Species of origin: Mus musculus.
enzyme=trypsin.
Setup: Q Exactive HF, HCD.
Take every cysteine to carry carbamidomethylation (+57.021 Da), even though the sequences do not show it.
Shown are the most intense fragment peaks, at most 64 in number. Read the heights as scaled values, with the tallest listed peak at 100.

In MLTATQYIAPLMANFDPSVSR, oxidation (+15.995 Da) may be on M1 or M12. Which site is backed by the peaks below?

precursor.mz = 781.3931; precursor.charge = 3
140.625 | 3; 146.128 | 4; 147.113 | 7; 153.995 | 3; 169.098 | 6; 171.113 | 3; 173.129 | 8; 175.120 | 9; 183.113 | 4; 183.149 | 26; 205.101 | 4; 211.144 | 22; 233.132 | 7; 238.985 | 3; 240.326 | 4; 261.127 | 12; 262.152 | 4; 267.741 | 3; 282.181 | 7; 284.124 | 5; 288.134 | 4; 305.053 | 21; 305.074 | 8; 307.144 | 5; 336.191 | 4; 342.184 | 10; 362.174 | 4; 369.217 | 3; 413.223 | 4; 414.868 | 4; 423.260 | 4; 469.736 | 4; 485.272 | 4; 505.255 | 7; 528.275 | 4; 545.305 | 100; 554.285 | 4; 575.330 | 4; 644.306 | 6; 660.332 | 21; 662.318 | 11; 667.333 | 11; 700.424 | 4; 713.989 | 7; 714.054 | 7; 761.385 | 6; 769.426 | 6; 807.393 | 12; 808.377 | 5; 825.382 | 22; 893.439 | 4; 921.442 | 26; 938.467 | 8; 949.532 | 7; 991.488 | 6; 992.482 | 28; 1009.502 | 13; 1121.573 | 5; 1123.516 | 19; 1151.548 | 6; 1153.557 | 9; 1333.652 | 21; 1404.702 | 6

b7 at 825.382, b9 at 1009.502 and y10 at 1123.516 can be matched with the modification on M1, but not with it on M12. The site turns out to be M1: M[+15.9949]LTATQYIAPLMANFDPSVSR.

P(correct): 99%
Peak annotations:
- 545.31: y5
- 992.48: y9
- 183.15: internal PL-CO
- 921.44: y8
- 211.14: internal PL
- 825.38: b7
- 1333.65: y12
- 660.33: y6
- 1123.52: y10
- 1009.50: b9
- 261.13: b2
- 807.39: y7
- 662.32: b6
- 667.33: y12²⁺
- 342.18: internal PLM
- 175.12: y1
- 938.47: b8
- 233.13: a2
- 282.18: internal IAP
- 991.49: b9-H2O
- 644.31: b6-H2O
- 169.10: internal AP
- 761.39: b7-CH4SO
- 1404.70: y13
- 262.15: y2
- 413.22: internal APLM
- 528.28: y5-NH3
- 362.17: b3